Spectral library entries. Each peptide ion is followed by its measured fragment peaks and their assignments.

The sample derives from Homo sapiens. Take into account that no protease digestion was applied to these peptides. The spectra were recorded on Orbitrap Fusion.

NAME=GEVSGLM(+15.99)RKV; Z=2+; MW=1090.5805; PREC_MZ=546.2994
peak_mz	I	annotation
102.05	0.024	E immonium
127.76	0.010
129.10	0.069
136.08	0.112
141.07	0.065
159.08	0.111	a_2
159.11	0.016	VS-CO internal
161.53	0.012
173.44	0.130
182.08	0.018
187.07	0.290	b_2
187.11	0.034	VS internal
200.10	0.022
223.11	0.020
229.12	0.017	EV internal
235.15	0.020
240.14	0.022
246.18	0.019	y_2
258.14	0.024	a_3
259.90	0.016
286.14	0.071	b_3
287.56	0.016
287.80	0.015
314.84	0.021
314.87	0.032
314.89	0.017
314.91	0.032
339.38	0.018
360.22	0.030	y_6++
395.22	0.018	y_7-NH3++
402.28	0.023	y_3
403.73	0.208	y_7++
419.18	0.031
419.22	0.028
421.27	0.068	y_8-CH4SO++
453.27	0.119	y_8++
468.29	0.022
485.32	0.078	y_4-CH4SO
496.76	0.029
514.30	0.142	precursor-CH4SO++
549.32	0.031	y_4
598.41	0.026	y_5-CH4SO
625.38	0.027
655.43	0.244	y_6-CH4SO
662.40	0.040	y_5
689.38	0.024
707.39	0.038
719.43	0.205	y_6
724.45	0.033
742.46	1.000	y_7-CH4SO
788.44	0.028	y_7-H2O
806.46	0.543	y_7
841.53	0.209	y_8-CH4SO
905.53	0.108	y_8
END
Estimated confidence: near certain

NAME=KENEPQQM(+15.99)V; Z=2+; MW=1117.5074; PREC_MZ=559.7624
peak_mz	I	annotation
101.07	0.179	Q immonium
101.11	0.042	a_1
118.09	0.048	y_1
129.10	0.315
173.09	0.062
173.45	0.168
195.08	0.116
195.11	0.075
201.12	0.292	y_2-CH4SO
213.12	0.047
219.12	0.160
226.12	0.406	PQ internal
240.13	0.160	b_2-H2O
243.15	0.051
244.09	0.061	EN internal
258.15	0.091	b_2
259.08	0.291
265.12	0.346	y_2
299.64	0.045	b_5++
312.15	0.073
337.15	0.189
351.17	0.054
354.18	0.426	b_3-H2O
355.16	0.262	b_3-NH3
372.19	0.113	b_3
375.17	0.242	y_3-H2O
376.15	0.054	y_3-NH3
387.13	0.055
393.18	0.138	y_3
419.19	0.125	b_7-NH3++
427.71	0.123	b_7++
438.20	0.121
455.23	0.107
460.71	0.046
465.21	0.071
466.19	0.092
473.24	0.054	a_4
483.22	0.204	b_4-H2O
484.20	0.222	b_4-NH3
492.71	0.063	b_8-NH3++
501.23	0.868	b_4
510.74	0.054
513.77	0.130
519.25	0.152
527.76	0.106	precursor-CH4SO++
537.27	0.086
554.29	0.200	y_5-CH4SO
598.28	0.113	b_5
601.27	0.054	y_5-NH3
615.31	0.255
618.29	0.310	y_5
708.33	0.058	b_6-H2O
709.32	0.132	b_6-NH3
726.34	1.000	b_6
743.37	0.198
785.49	0.061
819.36	0.084
826.40	0.047	a_7
836.39	0.047	b_7-H2O
837.38	0.321	b_7-NH3
854.40	0.706	b_7
938.43	0.059
955.44	0.058
1022.90	0.042
END
Estimated confidence: near certain

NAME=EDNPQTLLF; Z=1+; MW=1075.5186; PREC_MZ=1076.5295
peak_mz	I	annotation
146.56	0.060
167.08	0.053
187.14	0.056
198.12	0.086
212.10	0.074
215.14	0.102
226.12	0.843
230.11	0.052
278.11	0.074
279.17	0.053	y_2
283.14	0.070
292.13	0.064
299.17	0.058
306.11	0.082
309.16	1.000
310.14	0.091
323.14	0.063
324.08	0.052
327.17	0.587
338.10	0.065
340.16	0.085
341.11	0.233
359.12	0.178	b_3
394.25	0.061
396.22	0.078
406.17	0.069
410.17	0.054
412.26	0.102
422.24	0.245
423.20	0.119
423.23	0.058
424.18	0.068
427.18	0.068
438.16	0.233	b_4-H2O
439.15	0.064	b_4-NH3
440.25	0.252
441.21	0.055
455.19	0.101
456.17	0.079	b_4
472.20	0.071
521.20	0.059
522.18	0.060
525.34	0.088
535.32	0.063
539.21	0.074
549.20	0.171
551.28	0.064
553.34	0.083
567.21	0.107	b_5-NH3
569.29	0.088
632.23	0.107
649.26	0.287
650.24	0.226
652.29	0.062
666.31	0.061
667.27	0.240	b_6-H2O
668.25	0.137	b_6-NH3
684.32	0.101
685.28	0.082	b_6
735.33	0.082
763.33	0.165
780.35	0.231	b_7-H2O
781.34	0.136	b_7-NH3
798.37	0.127	b_7
END
Estimated confidence: near certain